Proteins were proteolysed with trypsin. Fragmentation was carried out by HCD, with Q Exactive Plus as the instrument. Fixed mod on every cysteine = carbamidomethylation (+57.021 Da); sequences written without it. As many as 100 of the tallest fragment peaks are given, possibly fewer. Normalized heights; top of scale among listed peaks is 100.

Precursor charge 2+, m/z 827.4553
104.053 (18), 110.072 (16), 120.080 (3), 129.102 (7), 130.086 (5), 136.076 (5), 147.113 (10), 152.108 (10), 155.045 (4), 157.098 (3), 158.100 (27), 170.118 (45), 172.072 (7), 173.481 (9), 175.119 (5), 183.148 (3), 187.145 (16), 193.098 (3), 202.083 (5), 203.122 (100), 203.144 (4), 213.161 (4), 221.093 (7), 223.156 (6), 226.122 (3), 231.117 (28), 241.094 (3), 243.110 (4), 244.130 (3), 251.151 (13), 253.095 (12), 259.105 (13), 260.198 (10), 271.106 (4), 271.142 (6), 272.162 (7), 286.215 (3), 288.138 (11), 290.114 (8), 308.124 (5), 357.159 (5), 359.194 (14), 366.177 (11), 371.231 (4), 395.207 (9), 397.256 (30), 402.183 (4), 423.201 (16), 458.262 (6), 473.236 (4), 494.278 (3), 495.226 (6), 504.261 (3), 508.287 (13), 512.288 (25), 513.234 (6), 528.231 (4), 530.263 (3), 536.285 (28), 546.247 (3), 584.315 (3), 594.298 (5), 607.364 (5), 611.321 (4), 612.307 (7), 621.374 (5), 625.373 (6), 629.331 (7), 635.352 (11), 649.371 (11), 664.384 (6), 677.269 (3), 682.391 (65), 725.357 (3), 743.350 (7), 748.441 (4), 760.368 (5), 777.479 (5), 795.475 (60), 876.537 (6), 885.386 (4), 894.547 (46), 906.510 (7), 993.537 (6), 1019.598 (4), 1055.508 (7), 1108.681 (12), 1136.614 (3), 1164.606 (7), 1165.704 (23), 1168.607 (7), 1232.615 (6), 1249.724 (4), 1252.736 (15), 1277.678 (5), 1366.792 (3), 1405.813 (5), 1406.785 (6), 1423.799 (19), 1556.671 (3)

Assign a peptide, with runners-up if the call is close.
MVGNSGK(+86.04)VIGIDHIK, strong, 90%

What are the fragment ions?
147.113	y1+
260.198	y2+
397.256	y3+
512.288	y4+
625.373	y5+
682.391	y6+
795.475	y7+
894.547	y8+
1108.681	y9+
1165.704	y10+
1252.736	y11+
1366.792	y12+
1423.799	y13+
231.117	b2+
288.138	b3+
402.183	b4+
760.368	b7+
629.331	b12++
129.102	y1-H2O+
130.086	y1-NH3+
494.278	y4-H2O+
607.364	y5-H2O+
664.384	y6-H2O+
876.537	y8-H2O+
1406.785	y13-NH3+
528.231	b6-H2O+
743.350	b7-NH3+
203.122	a2+
157.098	internal VG
172.072	internal GN
202.083	internal NS
213.161	internal VI
223.156	internal HI-CO
241.094	internal GNS-H2O
251.151	internal HI
253.095	internal DH
259.105	internal GNS
271.142	internal VGN
272.162	internal GK(+86.04)
359.194	internal SGK(+86.04)
366.177	internal IDH
371.231	internal GK(+86.04)V
423.201	internal GIDH
458.262	internal SGK(+86.04)V
473.236	internal NSGK(+86.04)
104.053	immonium M
110.072	immonium H

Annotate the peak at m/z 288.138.
For m/z 288.138, the assignment is b3+: the first 3 residues (MVG), charge 1+.

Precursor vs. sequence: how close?
The mass error is +2.5 ppm, as the calculated m/z is 827.4533.

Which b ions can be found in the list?
b2, b3, b4, b7 and b12.